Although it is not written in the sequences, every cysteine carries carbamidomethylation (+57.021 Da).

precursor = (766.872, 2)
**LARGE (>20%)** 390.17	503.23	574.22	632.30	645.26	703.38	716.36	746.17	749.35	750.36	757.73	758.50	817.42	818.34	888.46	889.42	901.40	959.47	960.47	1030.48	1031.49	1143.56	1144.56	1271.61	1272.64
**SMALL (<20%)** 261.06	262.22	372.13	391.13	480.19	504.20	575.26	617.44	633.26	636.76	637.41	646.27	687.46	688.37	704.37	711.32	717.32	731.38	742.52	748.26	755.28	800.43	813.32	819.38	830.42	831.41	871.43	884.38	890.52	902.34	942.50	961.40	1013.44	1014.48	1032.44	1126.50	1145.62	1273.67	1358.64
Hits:
- MEELAAANAELQSR	confident, 99%
PTMs: none
Formula: C62H105N19O24S
Monoisotopic mass: 1531.7301 Da
Share of listed intensity explained: 82%
Protein: Uncharacterized protein (CHLRE_07g336750v5, A0A2K3DKA0)
Ion assignments: y2 (262.22), y5 (632.30), y6 (703.38), y7 (817.42), y8 (888.46), y9 (959.47), y9(2+) (480.19), y10 (1030.48), y11 (1143.56), y12 (1272.64), y12(2+) (636.76), b2 (261.06), b5 (574.22), b6 (645.26), b7 (716.36), b8 (830.42), b9 (901.40), b12 (1271.61), b13 (1358.64), y7-NH3 (800.43), y8-NH3 (871.43), y9-NH3 (942.50), b3-H2O (372.13), b8-NH3 (813.32), b9-NH3 (884.38), b10-NH3 (1013.44), a6 (617.44), a7 (688.37), y3 or b3 (390.17), b4 or y4 (503.23), parent-H2O(2+) (757.73), b5+i (575.26), y5+i (633.26), b6+i (646.27), y6+i (704.37), b7+i (717.32), y7+i (818.34), b8+i (831.41), y8+i (889.42), b9+i (902.34), y9+i (960.47), b10-NH3+i (1014.48), y10+i (1031.49), y11+i (1144.56), y12+i (1273.67)

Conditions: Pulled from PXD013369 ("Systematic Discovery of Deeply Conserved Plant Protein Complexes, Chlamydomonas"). The sample was taken from Chlamydomonas reinhardtii. Conditions of this sample: run type: fraction series; material: whole cells; fraction: 50. Enzymatic digestion was performed using trypsin. The method of fragmentation was CID. Expect fragment mass errors of up to 0.5 m/z.